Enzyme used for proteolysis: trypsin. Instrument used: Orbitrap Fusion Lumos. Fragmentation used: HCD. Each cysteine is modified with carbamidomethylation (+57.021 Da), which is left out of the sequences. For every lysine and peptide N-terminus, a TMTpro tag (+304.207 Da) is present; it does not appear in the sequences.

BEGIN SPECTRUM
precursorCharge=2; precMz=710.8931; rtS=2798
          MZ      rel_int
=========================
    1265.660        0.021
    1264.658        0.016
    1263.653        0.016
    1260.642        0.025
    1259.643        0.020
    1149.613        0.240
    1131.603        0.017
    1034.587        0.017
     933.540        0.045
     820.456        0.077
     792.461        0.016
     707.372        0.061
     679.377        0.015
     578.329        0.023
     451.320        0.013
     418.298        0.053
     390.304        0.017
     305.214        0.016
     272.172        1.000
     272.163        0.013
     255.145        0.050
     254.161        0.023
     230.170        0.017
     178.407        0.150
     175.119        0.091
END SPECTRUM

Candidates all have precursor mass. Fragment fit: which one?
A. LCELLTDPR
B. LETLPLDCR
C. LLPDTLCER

It's A: LCELLTDPR. Looking at matched b and y ions, we get 9 for A, 2 for B and 2 for C.

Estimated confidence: near certain, 99%
Peak identities:
| m/z | ion |
|---|---|
| 175.119 | y1+ |
| 272.172 | y2+ |
| 418.298 | b1+ |
| 578.329 | b2+ |
| 707.372 | b3+ |
| 820.456 | b4+ |
| 933.540 | b5+ |
| 1034.587 | b6+ |
| 1149.613 | b7+ |
| 254.161 | y2-H2O+ |
| 255.145 | y2-NH3+ |
| 1131.603 | b7-H2O+ |
| 390.304 | a1+ |
| 679.377 | a3+ |
| 792.461 | a4+ |
| 305.214 | tag ion |